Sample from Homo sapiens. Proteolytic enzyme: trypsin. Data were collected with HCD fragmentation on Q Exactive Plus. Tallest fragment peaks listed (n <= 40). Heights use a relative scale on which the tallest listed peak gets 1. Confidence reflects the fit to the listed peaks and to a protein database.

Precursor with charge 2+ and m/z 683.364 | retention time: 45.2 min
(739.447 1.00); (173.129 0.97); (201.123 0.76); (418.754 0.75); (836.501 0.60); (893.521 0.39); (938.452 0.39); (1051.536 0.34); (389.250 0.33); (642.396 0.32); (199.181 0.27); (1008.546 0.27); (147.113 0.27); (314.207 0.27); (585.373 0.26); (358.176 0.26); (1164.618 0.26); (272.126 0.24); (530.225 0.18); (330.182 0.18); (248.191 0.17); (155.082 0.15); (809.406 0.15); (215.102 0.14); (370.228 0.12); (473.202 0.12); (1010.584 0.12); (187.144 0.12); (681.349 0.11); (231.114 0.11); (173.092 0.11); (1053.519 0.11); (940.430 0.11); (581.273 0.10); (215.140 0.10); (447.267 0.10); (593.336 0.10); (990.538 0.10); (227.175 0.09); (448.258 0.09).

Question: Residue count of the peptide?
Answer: Its length is 12 residues.

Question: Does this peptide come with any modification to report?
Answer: Yes, report cyclisation to pyroglutamate on the N-terminus and a diglycine remnant of ubiquitin on K11.

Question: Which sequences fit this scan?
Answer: [-17.0265]-QFVDGPPGPVK[+114.0429]K (confident)

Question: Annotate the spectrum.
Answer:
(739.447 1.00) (y6); (173.129 0.97) (?); (201.123 0.76) (?); (418.754 0.75) (y7++); (836.501 0.60) (y7); (893.521 0.39) (y8); (938.452 0.39) (?); (1051.536 0.34) (?); (389.250 0.33) (y2); (642.396 0.32) (y5); (199.181 0.27) (?); (1008.546 0.27) (y9); (147.113 0.27) (y1); (314.207 0.27) (?); (585.373 0.26) (y4); (358.176 0.26) (b3); (1164.618 0.26) (?); (272.126 0.24) (internal VDG); (530.225 0.18) (b5); (330.182 0.18) (a3); (248.191 0.17) (?); (155.082 0.15) (internal GP); (809.406 0.15) (?); (215.102 0.14) (internal VD); (370.228 0.12) (y6++); (473.202 0.12) (b4); (1010.584 0.12) (?); (187.144 0.12) (?); (681.349 0.11) (?); (231.114 0.11) (a2); (173.092 0.11) (?); (1053.519 0.11) (?); (940.430 0.11) (?); (581.273 0.10) (?); (215.140 0.10) (?); (447.267 0.10) (y8++); (593.336 0.10) (?); (990.538 0.10) (y9-H2O); (227.175 0.09) (?); (448.258 0.09) (internal PPGPV).

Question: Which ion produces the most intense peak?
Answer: m/z 739.447 is identified as y6, representing the last 6 residues (PGPVKK), charge 1+.

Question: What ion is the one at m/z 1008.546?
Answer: The signal at m/z 1008.546 corresponds to y9, namely the last 9 residues (DGPPGPVKK), charge 1+.